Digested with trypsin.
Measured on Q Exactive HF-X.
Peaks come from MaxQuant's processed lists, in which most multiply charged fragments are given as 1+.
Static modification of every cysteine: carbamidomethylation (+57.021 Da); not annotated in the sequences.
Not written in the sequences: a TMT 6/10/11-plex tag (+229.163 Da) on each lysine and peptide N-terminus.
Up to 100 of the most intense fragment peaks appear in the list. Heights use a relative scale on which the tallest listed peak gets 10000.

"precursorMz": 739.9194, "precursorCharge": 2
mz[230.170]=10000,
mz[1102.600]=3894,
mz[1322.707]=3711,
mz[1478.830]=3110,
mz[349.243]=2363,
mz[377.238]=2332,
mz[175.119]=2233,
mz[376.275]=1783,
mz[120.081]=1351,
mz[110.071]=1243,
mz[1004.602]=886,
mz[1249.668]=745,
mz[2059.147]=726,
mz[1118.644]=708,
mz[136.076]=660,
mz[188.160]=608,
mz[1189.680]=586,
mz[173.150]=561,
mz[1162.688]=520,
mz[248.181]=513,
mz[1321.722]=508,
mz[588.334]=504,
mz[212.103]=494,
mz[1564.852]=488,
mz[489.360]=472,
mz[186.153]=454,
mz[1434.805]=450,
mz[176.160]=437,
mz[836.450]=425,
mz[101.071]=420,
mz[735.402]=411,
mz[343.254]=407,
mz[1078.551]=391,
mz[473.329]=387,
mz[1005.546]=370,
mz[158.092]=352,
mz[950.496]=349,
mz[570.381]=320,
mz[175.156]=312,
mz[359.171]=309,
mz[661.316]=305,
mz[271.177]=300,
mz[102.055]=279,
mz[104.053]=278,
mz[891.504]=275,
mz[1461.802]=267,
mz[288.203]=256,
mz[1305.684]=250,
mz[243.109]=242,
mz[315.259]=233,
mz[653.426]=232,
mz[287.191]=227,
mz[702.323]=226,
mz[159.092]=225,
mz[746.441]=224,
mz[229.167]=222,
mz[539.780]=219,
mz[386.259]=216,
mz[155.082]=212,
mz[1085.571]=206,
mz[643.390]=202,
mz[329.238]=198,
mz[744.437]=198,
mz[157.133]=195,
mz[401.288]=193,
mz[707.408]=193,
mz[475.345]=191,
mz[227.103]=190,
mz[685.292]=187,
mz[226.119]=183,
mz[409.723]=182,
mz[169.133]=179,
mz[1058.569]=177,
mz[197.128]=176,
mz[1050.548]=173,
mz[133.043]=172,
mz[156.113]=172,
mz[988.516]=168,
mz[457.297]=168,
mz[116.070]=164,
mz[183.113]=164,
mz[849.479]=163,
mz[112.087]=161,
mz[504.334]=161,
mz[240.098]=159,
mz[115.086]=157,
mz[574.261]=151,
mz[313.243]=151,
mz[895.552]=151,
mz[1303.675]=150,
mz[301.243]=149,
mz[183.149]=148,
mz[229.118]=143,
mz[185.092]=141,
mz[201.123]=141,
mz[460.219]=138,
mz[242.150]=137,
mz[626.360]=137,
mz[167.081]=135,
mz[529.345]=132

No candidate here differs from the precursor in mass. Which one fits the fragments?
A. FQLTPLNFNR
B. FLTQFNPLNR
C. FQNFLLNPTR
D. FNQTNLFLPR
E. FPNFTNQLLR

(E)
Matched b and y ions by option: 3 for A, 3 for B, 3 for C, 3 for D and 15 for E.

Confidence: 99%
Fragment ions:
- 101.071: immonium Q
- 112.087: immonium R-17
- 120.081: immonium F
- 158.092: y1-17
- 175.119: y1
- 230.170: whole tag
- 271.177: y2-17
- 288.203: y2
- 349.243: a1
- 359.171: internal PNF
- 377.238: b1
- 401.288: y3
- 460.219: internal PNFT
- 529.345: y4
- 574.261: internal PNFTN
- 588.334: b3
- 626.360: y5-17
- 643.390: y5
- 702.323: internal PNFTNQ
- 707.408: a4
- 735.402: b4
- 744.437: y6
- 836.450: b5
- 891.504: y7
- 950.496: b6
- 988.516: y8-17
- 1005.546: y8
- 1078.551: b7
- 1085.571: y9-17
- 1102.600: y9
- 1478.830: parent